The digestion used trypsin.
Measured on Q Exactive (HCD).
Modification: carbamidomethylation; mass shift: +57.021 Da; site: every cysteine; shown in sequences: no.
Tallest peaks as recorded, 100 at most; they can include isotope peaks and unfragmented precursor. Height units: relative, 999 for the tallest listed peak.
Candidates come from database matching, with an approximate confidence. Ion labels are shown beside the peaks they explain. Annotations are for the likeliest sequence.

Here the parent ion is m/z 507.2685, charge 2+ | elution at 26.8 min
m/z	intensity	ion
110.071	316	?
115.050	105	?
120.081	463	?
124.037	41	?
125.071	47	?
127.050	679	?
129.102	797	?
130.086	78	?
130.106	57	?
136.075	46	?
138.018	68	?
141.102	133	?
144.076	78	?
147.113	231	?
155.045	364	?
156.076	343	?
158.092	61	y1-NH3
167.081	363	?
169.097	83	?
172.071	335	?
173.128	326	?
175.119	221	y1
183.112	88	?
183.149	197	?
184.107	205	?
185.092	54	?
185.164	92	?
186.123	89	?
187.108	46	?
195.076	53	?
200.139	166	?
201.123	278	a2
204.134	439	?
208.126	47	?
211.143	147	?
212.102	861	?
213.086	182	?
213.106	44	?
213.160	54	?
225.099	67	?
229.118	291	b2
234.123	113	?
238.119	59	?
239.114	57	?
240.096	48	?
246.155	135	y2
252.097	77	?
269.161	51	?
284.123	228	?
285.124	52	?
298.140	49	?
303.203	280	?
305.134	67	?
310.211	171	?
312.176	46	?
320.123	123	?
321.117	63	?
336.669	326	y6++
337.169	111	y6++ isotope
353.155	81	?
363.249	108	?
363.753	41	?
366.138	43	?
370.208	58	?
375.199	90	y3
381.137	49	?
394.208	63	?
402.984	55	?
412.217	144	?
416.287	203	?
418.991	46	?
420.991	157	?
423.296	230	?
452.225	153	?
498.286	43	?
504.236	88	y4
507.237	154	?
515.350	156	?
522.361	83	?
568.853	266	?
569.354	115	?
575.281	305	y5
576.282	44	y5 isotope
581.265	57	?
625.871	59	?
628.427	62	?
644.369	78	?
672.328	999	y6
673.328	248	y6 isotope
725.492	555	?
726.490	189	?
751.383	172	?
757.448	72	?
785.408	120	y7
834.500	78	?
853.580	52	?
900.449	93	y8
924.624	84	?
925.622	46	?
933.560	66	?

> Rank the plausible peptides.
LDLPAEEAR
Confidence: 99%